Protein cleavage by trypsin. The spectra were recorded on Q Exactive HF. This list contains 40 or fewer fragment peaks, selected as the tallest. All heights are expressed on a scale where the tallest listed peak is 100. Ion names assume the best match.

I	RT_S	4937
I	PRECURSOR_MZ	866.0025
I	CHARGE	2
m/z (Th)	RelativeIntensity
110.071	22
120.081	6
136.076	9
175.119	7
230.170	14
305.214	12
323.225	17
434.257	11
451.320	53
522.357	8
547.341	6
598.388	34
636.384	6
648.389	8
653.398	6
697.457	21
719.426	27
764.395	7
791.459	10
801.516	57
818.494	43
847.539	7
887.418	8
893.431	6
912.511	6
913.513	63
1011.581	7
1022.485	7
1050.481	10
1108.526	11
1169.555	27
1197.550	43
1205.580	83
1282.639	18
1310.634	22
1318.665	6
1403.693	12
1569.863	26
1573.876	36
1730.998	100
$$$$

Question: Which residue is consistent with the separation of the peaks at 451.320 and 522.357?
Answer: A gap of 71.037 fits alanine (A), residue mass 71.037.

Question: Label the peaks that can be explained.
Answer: y1 451.32, y2 522.36, y3 653.40, y5 913.51, b1 434.26, b2 547.34, b3 648.39, b4 719.43, b5 818.49, parent 1731.00, immonium Y 136.08, whole tag 305.21

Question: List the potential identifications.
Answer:
1. [TMTpro]-ELTAVPYMAK[TMTpro] [very high, 99%]

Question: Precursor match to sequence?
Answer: The m/z calculates to 866.0040, so the error is -1.7 ppm.

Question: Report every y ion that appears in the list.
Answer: y1, y2, y3 and y5.

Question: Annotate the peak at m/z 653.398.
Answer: What appears at m/z 653.398 is y3, namely the last 3 residues (MAK), charge 1+.

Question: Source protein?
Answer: Ankyrin 1 (Ank1, A0A8I5ZJ94), residues 1273 to 1282.